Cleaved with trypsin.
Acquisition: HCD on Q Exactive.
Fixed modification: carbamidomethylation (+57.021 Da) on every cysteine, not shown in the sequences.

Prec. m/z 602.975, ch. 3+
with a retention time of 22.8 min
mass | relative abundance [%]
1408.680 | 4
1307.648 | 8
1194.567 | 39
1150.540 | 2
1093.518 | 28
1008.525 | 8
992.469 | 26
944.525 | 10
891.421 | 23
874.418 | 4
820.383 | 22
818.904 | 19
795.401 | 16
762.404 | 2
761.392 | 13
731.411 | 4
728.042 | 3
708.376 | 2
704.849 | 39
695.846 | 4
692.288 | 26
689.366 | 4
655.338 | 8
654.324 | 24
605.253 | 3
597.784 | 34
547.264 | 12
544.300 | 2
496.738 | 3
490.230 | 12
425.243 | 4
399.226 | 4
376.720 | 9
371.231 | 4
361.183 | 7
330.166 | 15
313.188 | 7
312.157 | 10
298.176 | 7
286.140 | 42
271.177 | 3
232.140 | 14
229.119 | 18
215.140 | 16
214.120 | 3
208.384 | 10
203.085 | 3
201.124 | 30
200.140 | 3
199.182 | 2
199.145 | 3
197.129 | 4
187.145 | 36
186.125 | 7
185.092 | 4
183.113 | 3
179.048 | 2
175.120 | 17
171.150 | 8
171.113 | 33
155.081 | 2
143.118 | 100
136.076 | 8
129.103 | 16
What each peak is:
175.120,y1 +R
232.140,y2 +G
361.183,y3 +E
490.230,y4 +E
605.253,y5 +D
692.288,y6 +S
820.383,y7 +K
891.421,y8 +A
992.469,y9 +T
496.738,y9 2+
1093.518,y10 +T
547.264,y10 2+
1194.567,y11 +T
597.784,y11 2+
1307.648,y12 +I
654.324,y12 2+
1408.680,y13 +T
704.849,y13 2+
761.392,y14 2+ +I
818.904,y15 2+ +D
171.113,b2 +GL
286.140,b3 +D
399.226,b4 +I
695.846,y13-H2O 2+
143.118,a2
371.231,a4
187.145,internal IT-CO
197.129,internal IT-H2O
200.140,internal AK
201.124,internal LD-CO
215.140,internal IT
229.119,internal LD
312.157,internal DIT-H2O
330.166,internal DIT
Putative peptide: GLDITITTTAKSDEEGR - 99%
Modifications: none
Molecular formula: C74H127N21O31
Calculated mass: 1805.9007 Da